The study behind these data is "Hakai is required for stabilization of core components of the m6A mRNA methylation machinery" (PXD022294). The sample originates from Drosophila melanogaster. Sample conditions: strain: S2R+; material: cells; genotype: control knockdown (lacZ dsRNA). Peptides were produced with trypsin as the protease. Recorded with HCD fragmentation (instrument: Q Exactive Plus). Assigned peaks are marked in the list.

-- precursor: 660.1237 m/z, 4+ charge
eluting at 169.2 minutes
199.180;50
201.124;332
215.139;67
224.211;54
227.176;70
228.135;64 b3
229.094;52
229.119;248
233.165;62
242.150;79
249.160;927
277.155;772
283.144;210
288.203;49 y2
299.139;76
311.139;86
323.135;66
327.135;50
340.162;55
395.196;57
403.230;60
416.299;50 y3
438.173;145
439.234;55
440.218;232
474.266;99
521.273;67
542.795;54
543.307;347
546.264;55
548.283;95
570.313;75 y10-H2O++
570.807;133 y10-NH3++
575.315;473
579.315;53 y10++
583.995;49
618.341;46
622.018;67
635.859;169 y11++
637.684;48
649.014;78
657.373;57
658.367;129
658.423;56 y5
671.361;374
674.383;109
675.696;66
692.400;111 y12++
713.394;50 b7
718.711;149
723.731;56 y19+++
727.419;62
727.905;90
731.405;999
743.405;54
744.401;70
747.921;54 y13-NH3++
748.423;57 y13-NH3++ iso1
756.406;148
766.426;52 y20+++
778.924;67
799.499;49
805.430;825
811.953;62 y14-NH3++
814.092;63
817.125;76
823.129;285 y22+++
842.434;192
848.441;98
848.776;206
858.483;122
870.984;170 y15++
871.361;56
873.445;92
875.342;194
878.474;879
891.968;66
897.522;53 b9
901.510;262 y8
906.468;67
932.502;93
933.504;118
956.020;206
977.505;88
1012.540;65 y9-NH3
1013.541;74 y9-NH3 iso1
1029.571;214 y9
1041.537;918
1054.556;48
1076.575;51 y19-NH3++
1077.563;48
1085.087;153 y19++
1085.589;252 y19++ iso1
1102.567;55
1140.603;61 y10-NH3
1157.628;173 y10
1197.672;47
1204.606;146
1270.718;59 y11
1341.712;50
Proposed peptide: AVGLKPM[Oxidation]LATQQLLQQGADIEKIR, 99%
Mods: oxidation on M7
Molecular formula: C115H201N33O35S
Monoisotopic mass: 2636.4684 Da
Precursor error: -1.0 ppm
Taxon: Drosophila melanogaster
Apparently also in the isolation window: LYYFGVTALDR, charge 2, m/z 659.35; its peaks: b2 277.155, y3 403.230, b3 440.218, y4 474.266, y5 575.315, y6 674.383, y7 731.405, y8 878.474, y9 1041.537, y10 1204.606